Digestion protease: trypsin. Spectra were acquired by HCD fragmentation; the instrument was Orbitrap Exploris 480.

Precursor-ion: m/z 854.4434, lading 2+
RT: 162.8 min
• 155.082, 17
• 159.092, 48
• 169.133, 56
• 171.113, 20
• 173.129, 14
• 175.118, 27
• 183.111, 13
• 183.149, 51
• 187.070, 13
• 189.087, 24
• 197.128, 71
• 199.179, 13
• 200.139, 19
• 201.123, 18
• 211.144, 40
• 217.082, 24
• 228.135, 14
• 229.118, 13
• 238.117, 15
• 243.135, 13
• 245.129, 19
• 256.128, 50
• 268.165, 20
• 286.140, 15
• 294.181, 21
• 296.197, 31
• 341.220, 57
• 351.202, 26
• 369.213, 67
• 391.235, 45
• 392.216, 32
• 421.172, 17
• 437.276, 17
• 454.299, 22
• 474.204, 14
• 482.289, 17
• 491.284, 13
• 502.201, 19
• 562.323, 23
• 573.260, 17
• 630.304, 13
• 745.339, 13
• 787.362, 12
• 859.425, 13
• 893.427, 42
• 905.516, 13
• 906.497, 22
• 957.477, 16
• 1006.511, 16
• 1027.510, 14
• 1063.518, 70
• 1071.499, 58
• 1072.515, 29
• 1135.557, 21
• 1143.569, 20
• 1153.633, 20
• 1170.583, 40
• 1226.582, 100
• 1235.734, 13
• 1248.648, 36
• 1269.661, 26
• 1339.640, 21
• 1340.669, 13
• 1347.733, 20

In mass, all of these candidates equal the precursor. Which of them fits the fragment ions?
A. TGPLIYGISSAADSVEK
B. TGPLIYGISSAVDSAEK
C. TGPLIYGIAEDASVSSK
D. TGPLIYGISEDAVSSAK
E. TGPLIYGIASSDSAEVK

Candidate D, TGPLIYGISEDAVSSAK.

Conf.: 99%
Peak labels:
- y4, 392.216
- y5, 491.284
- y6, 562.323
- y9, 893.427
- y10, 1006.511
- y11, 1063.518
- y12, 1226.582
- b3, 256.128
- b4, 369.213
- b5, 482.289
- y2-H2O, 200.139
- y2-NH3, 201.123
- b3-H2O, 238.117
- b4-H2O, 351.202
- a3, 228.135
- a4, 341.220
- a5, 454.299
- GPL internal, 268.165
- DAV internal, 286.140